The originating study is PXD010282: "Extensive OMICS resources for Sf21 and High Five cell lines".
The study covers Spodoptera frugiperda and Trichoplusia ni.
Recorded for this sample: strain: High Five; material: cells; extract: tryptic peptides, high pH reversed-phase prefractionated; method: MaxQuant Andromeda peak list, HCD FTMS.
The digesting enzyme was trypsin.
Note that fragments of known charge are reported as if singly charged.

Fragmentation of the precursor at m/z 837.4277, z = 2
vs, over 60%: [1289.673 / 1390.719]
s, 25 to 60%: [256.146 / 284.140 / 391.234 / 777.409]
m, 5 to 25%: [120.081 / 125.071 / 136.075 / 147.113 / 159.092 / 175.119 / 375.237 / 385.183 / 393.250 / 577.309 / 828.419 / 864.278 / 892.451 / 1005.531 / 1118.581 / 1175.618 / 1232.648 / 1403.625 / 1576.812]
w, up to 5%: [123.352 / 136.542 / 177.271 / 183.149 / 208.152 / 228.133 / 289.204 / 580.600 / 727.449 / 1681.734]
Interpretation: PWTGGGILDSLSDTVR
Probability correct: 0.99
Alternatives: nothing close
Mods: none
Chemical formula: C73H116N20O25
Theoretical neutral mass: 1672.8420 Da
Share of listed intensity explained: 75%
From protein: Lysosomal Pro-X carboxypeptidase (LOC113501510, A0A7E5WDH8)
Location: 403-418
Organism: Trichoplusia ni
Precursor neutral mass: 1672.841 Da
Specificity: one end was not made by the enzyme
Order not shown by the fragments: G6-I7, S10-D13, T14-V15
Fragment assignments: {"159.09": "immonium W", "175.12": "y1", "228.13": "GGI internal", "256.15": "a2", "284.14": "b2", "375.24": "y3", "385.18": "b3", "777.41": "y7", "828.42": "precursor-H2O++", "892.45": "y8", "1005.53": "y9", "1175.62": "y11", "1232.65": "y12", "1289.67": "y13", "1390.72": "y14", "1576.81": "y15"}